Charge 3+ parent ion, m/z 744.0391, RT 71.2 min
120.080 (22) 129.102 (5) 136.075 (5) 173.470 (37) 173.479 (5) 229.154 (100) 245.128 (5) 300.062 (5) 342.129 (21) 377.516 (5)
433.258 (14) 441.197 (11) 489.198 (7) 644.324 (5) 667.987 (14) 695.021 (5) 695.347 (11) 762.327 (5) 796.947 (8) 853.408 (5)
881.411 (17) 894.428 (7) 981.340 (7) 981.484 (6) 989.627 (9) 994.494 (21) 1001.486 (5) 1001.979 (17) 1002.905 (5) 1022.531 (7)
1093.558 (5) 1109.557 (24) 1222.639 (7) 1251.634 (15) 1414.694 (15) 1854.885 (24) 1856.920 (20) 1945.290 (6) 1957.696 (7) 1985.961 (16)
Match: FPEDVYSAVLSKDVHEGQPL
Assignment confidence: 0.90
Modified residues: none | Molecular formula: C101H152N24O33 | Theoretical neutral mass: 2229.0954 Da | Precursor mass error: +0.0 ppm | Bond coverage: 8 of 19 | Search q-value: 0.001 | Taxon: Homo sapiens
Ions assigned: immonium F (120.080), immonium Y (136.075), y2 (229.154), b2 (245.128), PED internal (342.129), PEDV internal (441.197), b4 (489.198), y8 (894.428), b18++ (1001.486), y9 (1022.531), y10 (1109.557), y11 (1222.639), y17 (1856.920), y18 (1985.961)

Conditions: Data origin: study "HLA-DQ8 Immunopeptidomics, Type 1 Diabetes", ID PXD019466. The sample under study is from Homo sapiens. No protease step here; the peptides were measured undigested. Data acquired on Orbitrap Fusion.